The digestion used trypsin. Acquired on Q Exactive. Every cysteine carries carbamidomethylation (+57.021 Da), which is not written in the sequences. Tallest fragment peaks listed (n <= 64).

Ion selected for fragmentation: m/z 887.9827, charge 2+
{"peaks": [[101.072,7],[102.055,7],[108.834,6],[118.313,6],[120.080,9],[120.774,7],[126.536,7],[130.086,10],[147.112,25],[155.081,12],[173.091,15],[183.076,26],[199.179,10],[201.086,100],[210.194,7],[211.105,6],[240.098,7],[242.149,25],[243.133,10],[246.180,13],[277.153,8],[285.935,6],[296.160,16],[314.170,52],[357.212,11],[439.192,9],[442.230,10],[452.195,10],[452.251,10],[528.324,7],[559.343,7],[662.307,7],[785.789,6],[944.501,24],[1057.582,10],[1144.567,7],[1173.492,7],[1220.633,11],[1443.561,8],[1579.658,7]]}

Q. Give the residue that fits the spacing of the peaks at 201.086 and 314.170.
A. The distance between the peaks is 113.084, which fits the residue mass of leucine or isoleucine (L/I), 113.084.

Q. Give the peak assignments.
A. y1+ = 147.112 | y2+ = 246.180 | y5+ = 559.343 | y8+ = 944.501 | y9+ = 1057.582 | b2+ = 201.086 | b3+ = 314.170 | y1-NH3+ = 130.086 | y3-H2O+ = 357.212 | b2-H2O+ = 183.076 | b3-H2O+ = 296.160 | a1+ = 102.055 | a2+ = 173.091 | int. LQ = 242.149 | int. LE = 243.133 | int. YL = 277.153 | int. QALE = 442.230 | imm(Q) = 101.072

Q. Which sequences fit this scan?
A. EALLQYLEQQALEVK (prob. 99%)